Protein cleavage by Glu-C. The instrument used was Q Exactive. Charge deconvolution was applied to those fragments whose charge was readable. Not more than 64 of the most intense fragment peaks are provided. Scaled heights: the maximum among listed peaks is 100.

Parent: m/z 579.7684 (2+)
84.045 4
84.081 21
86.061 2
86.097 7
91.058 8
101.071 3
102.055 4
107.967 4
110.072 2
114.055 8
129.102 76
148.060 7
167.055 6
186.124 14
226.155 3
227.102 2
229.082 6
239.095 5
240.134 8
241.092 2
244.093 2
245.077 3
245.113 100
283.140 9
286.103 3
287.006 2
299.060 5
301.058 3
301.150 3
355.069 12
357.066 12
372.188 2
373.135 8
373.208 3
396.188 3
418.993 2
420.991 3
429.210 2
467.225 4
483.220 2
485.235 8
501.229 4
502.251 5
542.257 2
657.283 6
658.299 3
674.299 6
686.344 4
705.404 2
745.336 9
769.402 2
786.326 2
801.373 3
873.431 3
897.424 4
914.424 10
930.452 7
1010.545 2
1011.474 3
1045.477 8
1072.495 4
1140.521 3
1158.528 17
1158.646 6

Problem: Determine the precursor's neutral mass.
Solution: It comes to 1157.522 Da, via (m/z − 1.00728) × 2.

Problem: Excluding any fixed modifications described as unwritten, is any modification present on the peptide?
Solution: Yes. Modification entry: acetylation on the N-terminus.

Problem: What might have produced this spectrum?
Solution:
* (ac)-ADGKAGDEKPE (99%)

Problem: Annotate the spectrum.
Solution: immonium E-H2O at 84.045 | immonium K-NH3 at 84.081 | a1 at 86.061 | immonium E at 102.055 | b1 at 114.055 | y1 at 148.060 | GK internal at 186.124 | KP internal at 226.155 | y2-H2O at 227.102 | b2 at 229.082 | AGD internal at 244.093 | DE internal at 245.077 | y2 at 245.113 | b3 at 286.103 | DGK internal at 301.150 | DGKA internal at 372.188 | AGDE internal at 373.135 | y3 at 373.208 | b4-H2O at 396.188 | b5-H2O at 467.225 | b5 at 485.235 | y4 at 502.251 | b6 at 542.257 | b7 at 657.283 | y6 at 674.299 | y7 at 745.336 | b8 at 786.326 | y8 at 873.431 | b9 at 914.424 | y9 at 930.452 | b10 at 1011.474 | y10 at 1045.477 | parent at 1158.528

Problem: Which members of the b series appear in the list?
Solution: b1, b2, b3, b5, b6, b7, b8, b9 and b10.

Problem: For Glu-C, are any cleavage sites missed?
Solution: It contains 1, located after E8.

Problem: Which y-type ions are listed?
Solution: y1, y2, y3, y4, y6, y7, y8, y9 and y10.

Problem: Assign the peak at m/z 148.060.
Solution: m/z 148.060 is y1: the last residue (E), charge 1+.